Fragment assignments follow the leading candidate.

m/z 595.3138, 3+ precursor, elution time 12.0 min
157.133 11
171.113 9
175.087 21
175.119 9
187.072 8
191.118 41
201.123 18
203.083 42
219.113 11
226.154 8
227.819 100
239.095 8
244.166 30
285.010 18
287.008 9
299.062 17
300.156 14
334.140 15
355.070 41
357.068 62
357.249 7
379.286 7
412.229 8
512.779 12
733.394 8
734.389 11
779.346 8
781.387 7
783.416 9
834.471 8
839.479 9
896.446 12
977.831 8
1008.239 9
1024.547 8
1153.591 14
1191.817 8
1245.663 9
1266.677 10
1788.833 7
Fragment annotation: a2 (191.12), b2 (219.11), y2-H2O (226.15), y2 (244.17), internal DAL (300.16), b3 (334.14), y3 (357.25), y8++ (512.78), y6 (733.39), y13++ (783.42), y7 (896.45), y8 (1024.55), y9 (1153.59), y10 (1266.68)
Proposed sequence: FADALIEKYNFDLPK, very strong, 99%
Modifications: none | Theoretical neutral mass: 1782.9192 Da | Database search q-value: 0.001 | Protein: Trigger factor (tig, Q46108) | Position in protein: 297-311 | Organism: Campylobacter jejuni | Precursor neutral mass: 1782.920 Da

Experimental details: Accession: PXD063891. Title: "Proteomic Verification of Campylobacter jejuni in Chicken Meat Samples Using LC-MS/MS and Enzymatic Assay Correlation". The sample analysed here came from Campylobacter jejuni. Recorded for this sample: material: bacterial colonies isolated from retail chicken meat; medium: selective agar, microaerobic, 37 °C; extract: whole-cell lysate, in-gel trypsin digest. Enzymatic digestion was performed using trypsin. MS instrument: Orbitrap Exploris 240.